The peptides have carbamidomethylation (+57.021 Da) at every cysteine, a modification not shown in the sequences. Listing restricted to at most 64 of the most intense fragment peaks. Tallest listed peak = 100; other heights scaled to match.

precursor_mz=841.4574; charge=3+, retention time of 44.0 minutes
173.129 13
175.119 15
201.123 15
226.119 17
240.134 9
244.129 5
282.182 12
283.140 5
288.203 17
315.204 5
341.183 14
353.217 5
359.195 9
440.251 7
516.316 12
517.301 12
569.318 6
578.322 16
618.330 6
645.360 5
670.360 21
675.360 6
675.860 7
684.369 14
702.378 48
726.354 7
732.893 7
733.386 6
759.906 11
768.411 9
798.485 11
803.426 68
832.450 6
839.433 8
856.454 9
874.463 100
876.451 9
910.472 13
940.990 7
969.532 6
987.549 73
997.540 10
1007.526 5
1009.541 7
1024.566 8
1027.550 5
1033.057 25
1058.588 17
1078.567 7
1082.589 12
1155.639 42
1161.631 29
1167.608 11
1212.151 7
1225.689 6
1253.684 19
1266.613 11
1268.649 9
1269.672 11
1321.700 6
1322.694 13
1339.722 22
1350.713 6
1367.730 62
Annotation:
- y1 +R, 175.119
- y2 +L, 288.203
- y4 +VE, 516.316
- y5 +E, 645.360
- y6 +G, 702.378
- y7 +T, 803.426
- y8 +A, 874.463
- y9 +L, 987.549
- y10 +A, 1058.588
- y11 +P, 1155.639
- y11++, 578.322
- y12 +N, 1269.672
- y18++, 940.990
- y19++ +I, 997.540
- y20++ +A, 1033.057
- y21++ +V, 1082.589
- y23++ +GT, 1161.631
- y24++ +T, 1212.151
- b2 +VT, 201.123
- b4 +GT, 359.195
- b8, 798.485
- b13, 1253.684
- b14 +N, 1367.730
- b14++, 684.369
- b15++ +P, 732.893
- b16++ +A, 768.411
- y8-H2O, 856.454
- y9-H2O, 969.532
- y11-H2O++, 569.318
- y13-H2O, 1322.694
- b3-H2O, 240.134
- b4-H2O, 341.183
- b5-H2O, 440.251
- b14-NH3, 1350.713
- b14-H2O++, 675.360
- b14-NH3++, 675.860
- b16-NH3++, 759.906
- a2, 173.129
- a13, 1225.689
- int. PAL, 282.182
- int. ANP, 283.140
- int. PALA, 353.217
Best match: VTGTVAIRPEGTANPALATGEVELR (secure)
Backbone bonds with an ion: 18 of 24
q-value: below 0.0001
Source protein: Aspartate--tRNA(Asp/Asn) ligase (aspS, Q0RRF5)

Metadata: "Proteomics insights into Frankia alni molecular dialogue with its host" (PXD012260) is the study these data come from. Biological source: Frankia alni ACN14a. Sample conditions: strain: ACN14a. Proteolysis was carried out with trypsin. The instrument used was Q Exactive.